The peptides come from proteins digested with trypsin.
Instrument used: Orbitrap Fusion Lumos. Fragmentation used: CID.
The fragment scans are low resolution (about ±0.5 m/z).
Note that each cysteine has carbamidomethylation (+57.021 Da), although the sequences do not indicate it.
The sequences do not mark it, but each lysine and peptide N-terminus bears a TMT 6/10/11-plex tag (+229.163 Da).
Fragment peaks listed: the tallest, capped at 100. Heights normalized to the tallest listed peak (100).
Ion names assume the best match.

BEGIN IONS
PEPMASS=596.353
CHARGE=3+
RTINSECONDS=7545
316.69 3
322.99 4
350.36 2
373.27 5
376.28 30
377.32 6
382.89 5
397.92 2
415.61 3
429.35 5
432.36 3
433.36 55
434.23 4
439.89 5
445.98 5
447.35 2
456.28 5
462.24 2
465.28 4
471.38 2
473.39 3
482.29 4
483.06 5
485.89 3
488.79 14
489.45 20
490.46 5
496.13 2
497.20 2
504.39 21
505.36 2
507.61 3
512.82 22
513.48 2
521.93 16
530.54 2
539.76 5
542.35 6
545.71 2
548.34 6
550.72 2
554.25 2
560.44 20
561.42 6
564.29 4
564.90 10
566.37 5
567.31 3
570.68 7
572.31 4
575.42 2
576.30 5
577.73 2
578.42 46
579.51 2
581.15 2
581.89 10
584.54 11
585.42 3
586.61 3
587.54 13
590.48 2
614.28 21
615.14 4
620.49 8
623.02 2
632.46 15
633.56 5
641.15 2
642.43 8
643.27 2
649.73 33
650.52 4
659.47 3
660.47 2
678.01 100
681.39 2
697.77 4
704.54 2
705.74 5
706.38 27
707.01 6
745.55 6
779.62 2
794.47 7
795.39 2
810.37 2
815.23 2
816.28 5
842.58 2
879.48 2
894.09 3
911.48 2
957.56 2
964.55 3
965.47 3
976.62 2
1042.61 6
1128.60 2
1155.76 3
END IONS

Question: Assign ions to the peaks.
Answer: 376.28 y1+; 433.36 y2+; 504.39 y3+; 632.46 y4+; 745.55 y5+; 473.39 y7++; 842.58 b5+; 1042.61 b7+; 521.93 b7++; 1155.76 b8+; 578.42 b8++; 678.01 b10++; 706.38 b11++; 512.82 b7-H2O++; 377.32 y1+ iso1; 434.23 y2+ iso1; 505.36 y3+ iso1; 633.56 y4+ iso1

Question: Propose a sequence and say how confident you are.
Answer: NQELQSIIQAGK
Match probability: 99%
Lower-ranked matches: none in contention

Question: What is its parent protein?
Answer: Caspase recruitment domain-containing protein 11 (CARD11, Q9BXL7), residues 280 to 291.

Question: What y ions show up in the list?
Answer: y1, y2, y3, y4, y5 and y7.